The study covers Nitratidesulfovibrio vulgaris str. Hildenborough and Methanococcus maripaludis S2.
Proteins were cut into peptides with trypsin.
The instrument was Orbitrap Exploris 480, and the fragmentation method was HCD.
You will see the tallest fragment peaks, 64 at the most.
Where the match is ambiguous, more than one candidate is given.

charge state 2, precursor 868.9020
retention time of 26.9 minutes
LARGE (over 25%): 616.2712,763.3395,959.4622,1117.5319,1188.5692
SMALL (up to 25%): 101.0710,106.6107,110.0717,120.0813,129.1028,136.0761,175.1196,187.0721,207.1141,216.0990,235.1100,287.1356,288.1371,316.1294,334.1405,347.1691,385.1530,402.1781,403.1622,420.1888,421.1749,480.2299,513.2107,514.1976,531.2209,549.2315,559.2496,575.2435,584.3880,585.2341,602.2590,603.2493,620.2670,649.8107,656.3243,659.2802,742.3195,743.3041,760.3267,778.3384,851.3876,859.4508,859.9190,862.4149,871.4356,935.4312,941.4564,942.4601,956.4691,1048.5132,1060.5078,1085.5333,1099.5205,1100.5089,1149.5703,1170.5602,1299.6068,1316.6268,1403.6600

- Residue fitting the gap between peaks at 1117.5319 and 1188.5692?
  The spacing of 71.0373 matches alanine (A), whose residue mass is 71.0371.

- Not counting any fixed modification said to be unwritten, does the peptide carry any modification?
  No, there is none to report.

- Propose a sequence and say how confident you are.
  EGFSQAGTPVFGPDGDR
Estimated probability: 99%

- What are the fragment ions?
  101.0710 imm. Q | 120.0813 imm. F | 175.1196 y1 | 187.0721 b2 | 207.1141 int FS-CO | 216.0990 int SQ | 235.1100 int FS | 287.1356 int SQA | 316.1294 b3-H2O | 334.1405 b3 | 347.1691 y3 | 403.1622 b4-H2O | 420.1888 int GFSQ | 421.1749 b4 | 480.2299 y9 2+ | 531.2209 b5-H2O | 549.2315 b5 | 559.2496 y5 | 602.2590 b6-H2O | 603.2493 b6-NH3 | 616.2712 y6 | 620.2670 b6 | 649.8107 y13-H2O 2+ | 659.2802 b7-H2O | 760.3267 b8-H2O | 763.3395 y7 | 778.3384 b8 | 862.4149 y8 | 941.4564 y9-H2O | 942.4601 y9-H2O isotope | 959.4622 y9 | 1060.5078 y10 | 1099.5205 y11-H2O | 1100.5089 y11-NH3 | 1117.5319 y11 | 1170.5602 y12-H2O | 1188.5692 y12 | 1299.6068 y13-NH3 | 1316.6268 y13 | 1403.6600 y14